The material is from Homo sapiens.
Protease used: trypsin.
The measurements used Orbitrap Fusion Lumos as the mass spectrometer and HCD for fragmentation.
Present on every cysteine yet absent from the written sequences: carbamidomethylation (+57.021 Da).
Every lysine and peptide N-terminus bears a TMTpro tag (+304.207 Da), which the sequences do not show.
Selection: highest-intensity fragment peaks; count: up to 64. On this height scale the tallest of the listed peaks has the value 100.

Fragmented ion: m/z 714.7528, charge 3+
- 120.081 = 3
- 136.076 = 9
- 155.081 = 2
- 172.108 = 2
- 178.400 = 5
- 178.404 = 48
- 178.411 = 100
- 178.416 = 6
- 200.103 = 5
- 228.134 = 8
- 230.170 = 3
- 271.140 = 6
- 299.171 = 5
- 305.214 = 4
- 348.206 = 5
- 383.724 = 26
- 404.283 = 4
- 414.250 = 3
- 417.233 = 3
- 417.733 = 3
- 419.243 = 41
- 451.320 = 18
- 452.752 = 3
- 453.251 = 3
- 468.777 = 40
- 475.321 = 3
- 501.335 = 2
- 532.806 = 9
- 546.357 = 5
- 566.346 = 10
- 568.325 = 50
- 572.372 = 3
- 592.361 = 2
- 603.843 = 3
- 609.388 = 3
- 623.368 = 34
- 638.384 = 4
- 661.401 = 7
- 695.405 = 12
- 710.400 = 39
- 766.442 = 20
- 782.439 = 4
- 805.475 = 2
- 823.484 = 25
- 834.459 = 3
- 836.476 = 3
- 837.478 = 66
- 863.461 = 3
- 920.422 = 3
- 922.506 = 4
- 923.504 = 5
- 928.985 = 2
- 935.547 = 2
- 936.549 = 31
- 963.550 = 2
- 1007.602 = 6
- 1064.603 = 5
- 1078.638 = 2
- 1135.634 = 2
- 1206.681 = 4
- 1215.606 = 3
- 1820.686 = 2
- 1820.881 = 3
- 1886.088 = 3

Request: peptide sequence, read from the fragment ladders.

Precursor record: m/z 714.7528 | charge 3+ | neutral mass 2141.237 Da.

y series, C-terminal residue first, counted from water plus a proton (19.018):
y1 451.320: +432.302 = K(+304.21)
y2 566.346: +115.026 = D
y3 623.368: +57.022 = G
y4 710.400: +87.032 = S
y5 823.484: +113.084 = L/I
y7 1007.602: +184.118 = a gap that fits A + L/I (order open)
y8 1078.638: +71.036 = A
Difference between MH+ and the last y ion: 1063.61 = an unresolved gap

b ions read from the N-terminal end; the starting point is a proton (1.007):
b1 404.283: +403.276 = V with the terminal +304.21
b2 475.321: +71.038 = A
b3 638.384: +163.063 = Y
b4 695.405: +57.021 = G
b5 766.442: +71.037 = A
b6 837.478: +71.036 = A
b7 936.549: +99.071 = V
b8 1064.603: +128.054 = Q
b9 1135.634: +71.031 = A
b10 1206.681: +71.047 = A

The complement of y 823.484 lies 113.09 from b 1206.681: L/I

Sequence matched: VAYGAAVQAAILSGDK (theoretical mass 2141.234 Da). Telling L from I takes more than these masses.

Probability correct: 0.99
Peak assignments: 136.076 Imm-Y; 172.108 int. QA-CO; 200.103 int. QA; 228.134 int. VQ; 271.140 int. QAA; 299.171 int. AVQ; 305.214 cleaved tag; 404.283 b_1; 451.320 y_1; 475.321 b_2; 566.346 y_2; 623.368 y_3; 638.384 b_3; 695.405 b_4; 710.400 y_4; 766.442 b_5; 805.475 y_5-H2O; 823.484 y_5; 837.478 b_6; 936.549 b_7; 1007.602 y_7; 1064.603 b_8; 1078.638 y_8; 1135.634 b_9; 1206.681 b_10